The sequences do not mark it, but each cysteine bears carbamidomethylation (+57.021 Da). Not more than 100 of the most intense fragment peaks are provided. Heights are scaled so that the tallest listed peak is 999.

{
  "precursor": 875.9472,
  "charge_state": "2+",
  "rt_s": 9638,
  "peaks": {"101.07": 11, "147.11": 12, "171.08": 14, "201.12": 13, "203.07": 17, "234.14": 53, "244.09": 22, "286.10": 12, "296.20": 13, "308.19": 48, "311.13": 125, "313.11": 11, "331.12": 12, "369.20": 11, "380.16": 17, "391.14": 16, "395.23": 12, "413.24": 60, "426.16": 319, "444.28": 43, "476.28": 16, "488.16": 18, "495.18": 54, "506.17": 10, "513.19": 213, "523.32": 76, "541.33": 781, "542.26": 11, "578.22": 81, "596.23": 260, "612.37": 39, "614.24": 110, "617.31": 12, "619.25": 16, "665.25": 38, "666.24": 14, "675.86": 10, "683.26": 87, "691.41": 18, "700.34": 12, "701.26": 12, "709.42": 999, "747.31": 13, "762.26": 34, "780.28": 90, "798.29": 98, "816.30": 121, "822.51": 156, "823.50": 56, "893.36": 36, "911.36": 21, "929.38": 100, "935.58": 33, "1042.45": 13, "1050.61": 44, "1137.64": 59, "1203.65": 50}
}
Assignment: (pyro)-QAQDSTSDLIPAPPLSK (confidence 99%)
Modified residues: cyclisation to pyroglutamate on the N-terminus
Elemental formula: C76H123N19O28
Intensity explained: 86%
Bonds covered: 13 of 16
From protein: Neutrophil gelatinase-associated lipocalin (LCN2, P80188)
Taxon: Homo sapiens
Peaks accounted for:
y7 709.42
y5 541.33
b4 426.16
b6-H2O 596.23
b5 513.19
y8 822.51
b3 311.13
b8 816.30
b6 614.24
b9 929.38
b8-H2O 798.29
b7-H2O 683.26
y5-H2O 523.32
y11 1137.64
b5-H2O 495.18
y2 234.14
PPL internal 308.19
y10 1050.61
y4 444.28
y6 612.37
y9 935.58
QD internal 244.09
b9-H2O 911.36
y7-H2O 691.41
DS internal 203.07
PAPPL internal 476.28
LS internal 201.12
QDS internal 331.12
b7 701.26
y1 147.11
PPLS internal 395.23
imm(Q) 101.07
QDS-H2O internal 313.11

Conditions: Species: Homo sapiens. Recorded for this sample: material: colorectal tissue, microdissected cells (FFPE); clinical group: adenoma. Fragmentation was done with HCD.